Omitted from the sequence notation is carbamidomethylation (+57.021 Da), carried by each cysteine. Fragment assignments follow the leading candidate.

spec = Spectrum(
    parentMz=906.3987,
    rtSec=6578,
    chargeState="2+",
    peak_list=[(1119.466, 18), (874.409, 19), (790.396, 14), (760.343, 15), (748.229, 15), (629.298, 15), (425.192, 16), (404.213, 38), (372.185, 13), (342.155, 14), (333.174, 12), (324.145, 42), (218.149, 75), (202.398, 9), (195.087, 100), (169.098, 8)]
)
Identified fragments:
218.149: y2
333.174: y3
404.213: y4
790.396: y8
195.087: b2
342.155: b3
629.298: b6
760.343: b7
324.145: b3-H2O
425.192: b4-H2O
Assignment: HGFTSVMM(ox)DGSLEADAK [very likely]; alternatively HGFTSVM(ox)MDGSLEADAK [long shot]
The doubt is over which residue is modified.
PTMs: oxidation on M8
Theoretical neutral mass: 1810.7866 Da
Mass error: -2.1 ppm
Explained intensity: 81%
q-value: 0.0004

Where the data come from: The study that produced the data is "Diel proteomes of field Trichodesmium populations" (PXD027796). Conditions of this sample: organism: Trichodesmium; material: colonies of mixed morphology; setting: open ocean surface, subtropical Atlantic; extract: SDS protein extract, tryptic digest. Proteins were cut into peptides with trypsin. Spectra were acquired on Q Exactive HF.